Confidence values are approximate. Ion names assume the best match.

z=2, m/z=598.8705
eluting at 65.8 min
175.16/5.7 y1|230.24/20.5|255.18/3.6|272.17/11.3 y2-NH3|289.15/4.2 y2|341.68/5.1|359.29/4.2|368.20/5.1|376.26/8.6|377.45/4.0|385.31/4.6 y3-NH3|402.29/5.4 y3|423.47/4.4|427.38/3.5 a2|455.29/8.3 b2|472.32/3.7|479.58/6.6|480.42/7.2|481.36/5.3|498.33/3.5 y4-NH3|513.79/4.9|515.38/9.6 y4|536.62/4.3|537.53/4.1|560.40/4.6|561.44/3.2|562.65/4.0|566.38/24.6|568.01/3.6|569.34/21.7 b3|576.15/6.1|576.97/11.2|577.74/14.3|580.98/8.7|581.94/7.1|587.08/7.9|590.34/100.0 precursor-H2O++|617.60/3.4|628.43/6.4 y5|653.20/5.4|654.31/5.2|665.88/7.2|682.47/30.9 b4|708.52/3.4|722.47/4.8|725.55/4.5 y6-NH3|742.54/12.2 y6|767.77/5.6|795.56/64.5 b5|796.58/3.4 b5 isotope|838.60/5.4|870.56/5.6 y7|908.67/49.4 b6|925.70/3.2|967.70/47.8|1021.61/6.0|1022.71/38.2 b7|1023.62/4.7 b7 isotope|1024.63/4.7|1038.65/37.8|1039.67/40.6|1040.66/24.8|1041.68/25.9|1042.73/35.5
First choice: [+229.1629]-PQNLLINR, probability 99%
Precursor mass error: +2.0 ppm
Matched intensity: 47%
Cleavages seen: 7 of 7
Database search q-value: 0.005
Source protein: Cyclin-dependent kinase 5 (CDK5, Q00535)
Position in protein: 129-136
Neutral mass: 1195.726 Da

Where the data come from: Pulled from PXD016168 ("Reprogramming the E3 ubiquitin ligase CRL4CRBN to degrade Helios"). The sample was sourced from Homo sapiens. Sample conditions: run type: fraction series; strain: Jurkat; material: cells; health: T-cell acute lymphoblastic leukemia cell line; time: 4 hours; tmt channels: vehicle (DMSO) x3, ALV1 1 µM, ALV2 1 µM; fraction: 15. Proteins were subjected to digestion with trypsin. The mass spectrometer used was Orbitrap Fusion Lumos, with CID as the fragmentation method. Fragment m/z values are accurate only to about 0.5.